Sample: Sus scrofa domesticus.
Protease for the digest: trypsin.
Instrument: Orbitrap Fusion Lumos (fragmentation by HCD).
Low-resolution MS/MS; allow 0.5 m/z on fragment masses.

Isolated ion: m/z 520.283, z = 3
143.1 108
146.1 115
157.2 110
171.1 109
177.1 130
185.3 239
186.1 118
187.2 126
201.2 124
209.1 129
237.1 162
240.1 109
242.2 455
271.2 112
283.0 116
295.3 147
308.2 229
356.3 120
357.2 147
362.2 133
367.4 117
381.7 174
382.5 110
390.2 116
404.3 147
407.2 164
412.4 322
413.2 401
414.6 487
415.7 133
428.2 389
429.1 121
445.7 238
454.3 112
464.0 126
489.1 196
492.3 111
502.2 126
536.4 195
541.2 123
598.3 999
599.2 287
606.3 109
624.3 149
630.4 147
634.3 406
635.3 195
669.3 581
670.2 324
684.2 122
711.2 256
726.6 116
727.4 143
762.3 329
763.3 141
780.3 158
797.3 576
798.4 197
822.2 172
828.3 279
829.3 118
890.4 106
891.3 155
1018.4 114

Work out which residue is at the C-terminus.
It is arginine (R).

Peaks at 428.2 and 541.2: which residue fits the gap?
Subtraction gives 113.0, which matches the residue mass of leucine or isoleucine (L/I) (113.1).

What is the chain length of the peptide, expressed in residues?
15 residues long.

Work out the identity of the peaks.
185.3	y1 +R[+10.0083]
242.2	y2 +G
357.2	y3 +D
428.2	y4 +A
541.2	y5 +L
271.2	y5++
598.3	y6 +G
669.3	y7 +A
797.3	y8 +Q
237.1	b2 +VH
308.2	b3 +A
407.2	b4 +V
634.3	b6 +NL
762.3	b7 +Q
381.7	b7++
890.4	b8 +Q
445.7	b8++
1018.4	b10 +AG
209.1	a2
429.1	y4 isotope
599.2	y6 isotope
635.3	b6 isotope
670.2	y7 isotope
763.3	b7 isotope
798.4	y8 isotope

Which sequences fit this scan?
VHAVNLQQAGLADGR[+10.0083]
Estimated confidence: 0.99

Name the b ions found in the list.
b2, b3, b4, b6, b7, b8 and b10.